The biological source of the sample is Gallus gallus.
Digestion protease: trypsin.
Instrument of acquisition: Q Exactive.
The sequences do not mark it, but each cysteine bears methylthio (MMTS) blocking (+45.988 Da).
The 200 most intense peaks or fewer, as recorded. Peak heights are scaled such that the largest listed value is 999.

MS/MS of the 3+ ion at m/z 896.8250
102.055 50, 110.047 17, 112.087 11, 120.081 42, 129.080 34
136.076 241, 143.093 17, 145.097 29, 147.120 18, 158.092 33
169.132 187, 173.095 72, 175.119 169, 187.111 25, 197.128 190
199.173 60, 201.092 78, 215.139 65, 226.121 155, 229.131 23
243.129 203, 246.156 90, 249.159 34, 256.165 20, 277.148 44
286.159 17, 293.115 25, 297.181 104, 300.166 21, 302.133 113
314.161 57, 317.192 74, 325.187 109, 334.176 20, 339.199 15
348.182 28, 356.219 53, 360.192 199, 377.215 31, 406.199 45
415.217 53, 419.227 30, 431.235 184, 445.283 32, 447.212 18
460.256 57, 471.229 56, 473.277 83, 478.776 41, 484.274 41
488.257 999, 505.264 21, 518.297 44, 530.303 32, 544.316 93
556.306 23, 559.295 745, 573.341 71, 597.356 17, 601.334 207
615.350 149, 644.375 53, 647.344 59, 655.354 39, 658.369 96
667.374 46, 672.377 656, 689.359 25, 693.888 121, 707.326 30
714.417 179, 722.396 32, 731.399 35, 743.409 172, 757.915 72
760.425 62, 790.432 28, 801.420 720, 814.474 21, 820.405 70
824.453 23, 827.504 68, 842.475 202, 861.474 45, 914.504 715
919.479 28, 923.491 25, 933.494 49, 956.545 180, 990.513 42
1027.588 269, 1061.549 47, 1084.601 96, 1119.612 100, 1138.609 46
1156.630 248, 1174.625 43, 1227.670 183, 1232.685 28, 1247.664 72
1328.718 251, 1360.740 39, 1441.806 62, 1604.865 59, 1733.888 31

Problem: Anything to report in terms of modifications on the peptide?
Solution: Negative.

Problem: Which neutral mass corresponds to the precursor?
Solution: Mass (neutral) 2687.453 Da, computed as (m/z − 1.00728) × 3.

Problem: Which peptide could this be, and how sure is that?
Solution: {"GAPVYLAAVLEYLTAEILELAGNAAR": "99%"}

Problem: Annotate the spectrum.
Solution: 102.055 = E immonium, 112.087 = R-NH3 immonium, 136.076 = Y immonium, 158.092 = y1-NH3, 169.132 = int PV-CO, 175.119 = y1, 197.128 = int PV, 215.139 = int LT, 226.121 = b3, 229.131 = y2-NH3, 246.156 = y2, 256.165 = int LAA, 293.115 = int EY, 300.166 = y3-NH3, 302.133 = int TAE, 317.192 = y3, 325.187 = b4, 356.219 = int EIL, 360.192 = int PVY, 406.199 = int LEY, 415.217 = int LTAE, 419.227 = int YLAA, 431.235 = y4, 471.229 = y5-NH3, 473.277 = int PVYL, 505.264 = int VLEY, 544.316 = int PVYLA, 559.295 = y6, 573.341 = a6, 601.334 = b6, 615.350 = int PVYLAA, 644.375 = a7, 655.354 = y7-NH3, 672.377 = b7, 743.409 = b8, 801.420 = y8, 842.475 = b9, 914.504 = y9, 1027.588 = y10, 1084.601 = b11, 1138.609 = y11-H2O, 1156.630 = y11, 1227.670 = y12, 1247.664 = b12, 1328.718 = y13, 1360.740 = b13, 1441.806 = y14, 1604.865 = y15, 1733.888 = y16

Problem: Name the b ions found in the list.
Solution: b3, b4, b6, b7, b8, b9, b11, b12 and b13.

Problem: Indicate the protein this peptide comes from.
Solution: Histone H2A-IV (P02263), residues 47 to 72 (other genes whose proteins hold it: 6).